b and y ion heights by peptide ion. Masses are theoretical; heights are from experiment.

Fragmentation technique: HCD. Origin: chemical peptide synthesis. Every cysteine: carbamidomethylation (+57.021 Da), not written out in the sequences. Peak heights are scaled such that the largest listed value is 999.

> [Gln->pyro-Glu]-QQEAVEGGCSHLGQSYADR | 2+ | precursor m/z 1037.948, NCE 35
- 369.140|999 "b3"
- 440.178|849 "b4"
- 796.358|699 "y7"
- 240.098|589 "b2"
- 909.442|360 "y8"
- 175.119|330 "y1"
- 1407.607|300 "y13"
- 1536.650|290 "y14"
- 611.278|230 "y5"
- 539.246|210 "b5"
- 704.307|180 "y13²⁺"
- 1046.501|170 "y9"
- 1133.533|140 "y10"
- 361.183|120 "y3"
- 524.246|120 "y4"
- 768.828|120 "y14²⁺"
- 1350.586|90 "y12"
- 739.337|80 "y6"
- 1166.453|80 "b11"
- 290.146|70 "y2"
- 818.363|60 "y15²⁺"
- 1293.564|60 "y11"
- 1635.718|60 "y15"
- 523.754|50 "y9²⁺"
- 668.289|50 "b6"
- 675.796|50 "y12²⁺"
- 853.881|50 "y16²⁺"
- 1279.537|40 "b12"
- 567.270|30 "y10²⁺"
- 647.286|20 "y11²⁺"
- 725.310|20 "b7"
- 782.332|20 "b8"
- 1336.559|20 "b13"
- 1464.617|20 "b14"
- 1706.755|20 "y16"
- 918.402|10 "y17²⁺"

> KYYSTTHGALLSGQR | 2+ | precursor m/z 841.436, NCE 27
- 777.389|999 "y14²⁺"
- 801.458|989 "y8"
- 695.857|959 "y13²⁺"
- 938.517|919 "y9"
- 1039.564|549 "y10"
- 1227.644|480 "y12"
- 1390.707|480 "y13"
- 881.415|460 "b7"
- 1140.612|350 "y11"
- 447.231|300 "y4"
- 614.326|300 "y12²⁺"
- 1009.474|280 "b9"
- 560.315|260 "y5"
- 744.356|210 "b6"
- 455.229|190 "b3"
- 673.399|170 "y6"
- 1235.642|150 "b11"
- 360.199|140 "y3"
- 542.261|140 "b4"
- 1507.754|140 "b14"
- 292.166|130 "b2"
- 643.309|130 "b5"
- 175.119|120 "y1"

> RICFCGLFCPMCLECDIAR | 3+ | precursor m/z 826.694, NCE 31
- 1264.548|999 "y10"
- 907.428|909 "b7"
- 876.424|639 "y7"
- 1054.496|639 "b8"
- 1036.455|619 "y8"
- 763.340|569 "y6"
- 794.344|569 "b6"
- 634.298|529 "y5"
- 1214.527|460 "b9"
- 632.778|430 "y10²⁺"
- 175.119|380 "y1"
- 359.240|280 "y3"
- 1167.495|220 "y9"
- 246.156|180 "y2"
- 737.322|140 "b5"
- 577.292|130 "b4"
- 397.675|120 "b6²⁺"
- 454.217|110 "b7²⁺"
- 474.267|110 "y4"
- 712.793|100 "y11²⁺"

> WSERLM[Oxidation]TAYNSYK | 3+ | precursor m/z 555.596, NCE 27
- 739.851|999 "y12²⁺"
- 696.335|290 "y11²⁺"
- 674.314|220 "y5"
- 846.399|120 "y7"
- 745.352|110 "y6"
- 147.113|70 "y1"
- 511.251|70 "y4"
- 759.838|60 "b12²⁺"
- 397.208|40 "y3"
- 631.814|40 "y10²⁺"
- 274.119|30 "b2"
- 310.176|30 "y2"

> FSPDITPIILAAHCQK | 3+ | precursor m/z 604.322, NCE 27
- 788.929|999 "y14²⁺"
- 575.824|375 "y10²⁺"
- 740.403|375 "y13²⁺"
- 1150.640|375 "y10"
- 626.348|343 "y11²⁺"
- 682.890|343 "y12²⁺"
- 235.108|250 "b2"
- 714.335|219 "y6"
- 827.419|187 "y7"
- 643.298|156 "y5"
- 572.261|94 "y4"
- 832.445|94 "y15²⁺"
- 940.503|94 "y8"
- 414.213|62 "y7²⁺"
- 435.202|62 "y3"
- 470.755|62 "y8²⁺"
- 1251.688|62 "y11"

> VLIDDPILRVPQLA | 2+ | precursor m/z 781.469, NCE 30
- 1006.641|999 "y9"
- 213.160|729 "b2"
- 1236.695|539 "y11"
- 428.250|400 "y4"
- 1134.688|330 "b10"
- 683.420|260 "y6"
- 1121.668|220 "y10"
- 1349.779|170 "y12"
- 1035.620|160 "b9"
- 326.244|140 "b3"
- 796.504|110 "y7"
- 556.298|90 "b5"
- 441.271|70 "b4"
- 1359.799|70 "b12"
- 203.139|60 "y2"
- 680.403|50 "b12²⁺"

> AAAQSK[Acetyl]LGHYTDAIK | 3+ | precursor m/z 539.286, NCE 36
- 143.081|999 "b2"
- 904.452|689 "y8"
- 637.841|669 "y11²⁺"
- 147.113|649 "y1"
- 1017.536|390 "y9"
- 710.372|380 "y6"
- 331.234|300 "y3"
- 737.388|230 "y13²⁺"
- 547.309|200 "y5"
- 594.325|200 "y10²⁺"
- 260.197|190 "y2"
- 847.431|190 "y7"
- 1274.674|190 "y11"
- 452.730|170 "y8²⁺"
- 509.272|170 "y9²⁺"
- 214.119|160 "b3"
- 446.261|100 "y4"
- 424.219|90 "y7²⁺"
- 701.870|90 "y12²⁺"
- 1187.642|80 "y10"

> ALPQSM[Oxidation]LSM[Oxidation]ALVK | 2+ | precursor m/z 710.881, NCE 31
- 618.820|999 "y11²⁺"
- 1011.521|220 "y9"
- 147.113|90 "y1"
- 246.181|70 "y2"
- 664.370|70 "y6"
- 1236.633|70 "y11"
- 777.454|50 "y7"
- 924.489|40 "y8"
- 991.459|40 "b9"
- 185.128|30 "b2"
- 1139.580|30 "y10"
- 359.265|20 "y3"
- 430.302|20 "y4"
- 570.294|20 "y10²⁺"
- 577.338|20 "y5"
- 675.362|20 "y12²⁺"

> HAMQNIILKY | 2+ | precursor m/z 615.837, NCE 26
- 921.497|999 "b8"
- 808.413|899 "b7"
- 310.176|509 "y2"
- 695.329|480 "b6"
- 1022.570|360 "y8"
- 209.103|350 "b2"
- 423.260|190 "y3"
- 1093.607|190 "y9"
- 348.168|170 "b6²⁺"
- 404.710|140 "b7²⁺"
- 582.245|140 "b5"
- 182.081|110 "y1"
- 468.202|60 "b4"
- 536.344|50 "y4"
- 891.530|50 "y7"
- 340.144|40 "b3"
- 461.252|30 "b8²⁺"
- 291.626|20 "b5²⁺"
- 525.300|20 "b9²⁺"
- 1049.592|20 "b9"

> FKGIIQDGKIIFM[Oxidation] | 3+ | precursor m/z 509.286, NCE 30
- 166.053|999 "y1"
- 313.122|699 "y2"
- 839.433|519 "y7"
- 446.276|380 "b4"
- 559.360|340 "b5"
- 276.171|280 "b2"
- 724.406|270 "y6"
- 550.827|170 "b10²⁺"
- 607.369|140 "b11²⁺"
- 802.446|110 "b7"
- 426.206|80 "y3"
- 539.290|80 "y4"
- 680.903|80 "b12²⁺"
- 967.492|80 "y8"
- 333.192|60 "b3"
- 494.285|60 "b9²⁺"
- 1100.646|60 "b10"
- 689.892|40 "y12²⁺"
- 859.467|40 "b8"
- 987.562|40 "b9"

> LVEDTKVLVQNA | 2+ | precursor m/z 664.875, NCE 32
- 213.160|999 "b2"
- 785.440|589 "b7"
- 204.098|470 "y2"
- 1116.589|400 "y10"
- 686.372|350 "b6"
- 898.524|330 "b8"
- 997.593|240 "b9"
- 332.156|200 "y3"
- 987.547|120 "y9"
- 558.277|110 "b5"
- 872.520|110 "y8"
- 342.202|100 "b3"
- 771.472|90 "y7"
- 431.225|80 "y4"
- 544.309|60 "y5"
- 620.351|60 "b11²⁺"

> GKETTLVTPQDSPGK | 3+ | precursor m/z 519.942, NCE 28
- 728.357|999 "y7"
- 364.682|989 "y7²⁺"
- 415.206|270 "y8²⁺"
- 630.346|270 "b6"
- 829.405|220 "y8"
- 830.462|160 "b8"
- 415.735|130 "b8²⁺"
- 503.246|100 "y5"
- 631.305|100 "y6"
- 301.187|70 "y3"
- 388.219|70 "y4"
- 186.124|60 "b2"
- 517.262|50 "b5"
- 147.113|30 "y1"
- 315.676|30 "b6²⁺"
- 928.473|30 "y9"
- 677.846|20 "b13²⁺"
- 204.134|10 "y2"